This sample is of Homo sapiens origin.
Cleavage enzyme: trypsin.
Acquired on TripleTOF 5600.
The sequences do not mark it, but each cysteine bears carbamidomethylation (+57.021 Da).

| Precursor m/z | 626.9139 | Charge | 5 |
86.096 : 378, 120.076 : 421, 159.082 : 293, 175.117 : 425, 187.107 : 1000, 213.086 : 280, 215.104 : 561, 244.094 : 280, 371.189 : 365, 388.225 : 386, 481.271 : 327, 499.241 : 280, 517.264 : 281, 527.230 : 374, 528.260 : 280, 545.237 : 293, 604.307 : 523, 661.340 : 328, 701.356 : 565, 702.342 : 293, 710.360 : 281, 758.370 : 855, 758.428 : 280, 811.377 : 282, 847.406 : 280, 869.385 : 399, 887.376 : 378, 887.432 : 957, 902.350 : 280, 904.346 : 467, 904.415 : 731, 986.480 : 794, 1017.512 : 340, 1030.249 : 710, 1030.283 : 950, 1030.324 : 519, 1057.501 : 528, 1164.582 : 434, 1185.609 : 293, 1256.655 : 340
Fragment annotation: [(175.117, "y_1 +R"), (388.225, "y_3 +NV"), (517.264, "y_4 +E"), (604.307, "y_5 +S"), (701.356, "y_6 +P"), (758.370, "y_7 +G"), (887.432, "y_8 +E"), (986.480, "y_9 +V"), (1057.501, "y_10 +A"), (1185.609, "y_11 +Q"), (215.104, "b_2 +DV"), (187.107, "a_2"), (481.271, "int PLAQA"), (86.096, "Imm-L/I")]
Peptide candidates:
#1 DVVFNYLHATAFQGTPLAQAVEGPSENVR | good
Modifications: none; Chemical formula: C140H212N38O44; Calculated monoisotopic mass: 3129.5520 Da; Bonds covered: 11 of 28; Protein's organism: Homo sapiens; Measured neutral mass: 3129.533 Da; Residues whose order the peaks leave open: D1-V2, V3-A18, N27-V28